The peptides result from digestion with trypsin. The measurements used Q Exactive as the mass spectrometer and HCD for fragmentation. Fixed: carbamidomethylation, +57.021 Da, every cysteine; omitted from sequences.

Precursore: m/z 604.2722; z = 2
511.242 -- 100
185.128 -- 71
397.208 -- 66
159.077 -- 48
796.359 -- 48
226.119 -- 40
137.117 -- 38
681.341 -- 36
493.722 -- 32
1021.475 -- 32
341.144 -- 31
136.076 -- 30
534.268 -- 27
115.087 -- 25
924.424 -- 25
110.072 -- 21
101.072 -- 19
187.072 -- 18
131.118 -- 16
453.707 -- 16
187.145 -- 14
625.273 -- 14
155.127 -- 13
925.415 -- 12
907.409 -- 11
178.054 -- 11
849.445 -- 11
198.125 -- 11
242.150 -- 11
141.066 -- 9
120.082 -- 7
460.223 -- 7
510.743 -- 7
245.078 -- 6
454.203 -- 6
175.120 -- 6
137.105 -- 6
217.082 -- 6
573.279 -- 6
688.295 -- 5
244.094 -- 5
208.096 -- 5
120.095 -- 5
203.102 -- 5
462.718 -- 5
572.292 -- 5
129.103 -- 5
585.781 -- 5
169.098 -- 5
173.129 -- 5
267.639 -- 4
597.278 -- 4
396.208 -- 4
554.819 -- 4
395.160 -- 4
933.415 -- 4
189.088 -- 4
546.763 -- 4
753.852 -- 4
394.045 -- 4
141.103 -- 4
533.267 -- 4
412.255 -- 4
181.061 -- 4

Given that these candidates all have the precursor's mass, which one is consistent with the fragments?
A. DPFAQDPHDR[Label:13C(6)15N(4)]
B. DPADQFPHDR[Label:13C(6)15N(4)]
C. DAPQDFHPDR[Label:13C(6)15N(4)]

Answer: C

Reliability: 0.99
Marked peaks: immonium Q at 101.072, immonium H at 110.072, immonium F at 120.082, internal AP-CO at 141.103, a2 at 159.077, internal AP at 169.098, y1 at 185.128, b2 at 187.072, internal PQ-CO at 198.125, internal PQ at 226.119, internal QD at 244.094, internal PQD at 341.144, b4-NH3 at 395.160, y3 at 397.208, y7-H2O++ at 453.707, y7-NH3++ at 454.203, y7++ at 462.718, y8++ at 511.242, y4 at 534.268, y9++ at 546.763, internal PQDFH at 625.273, y5 at 681.341, y6 at 796.359, y7 at 924.424, y8 at 1021.475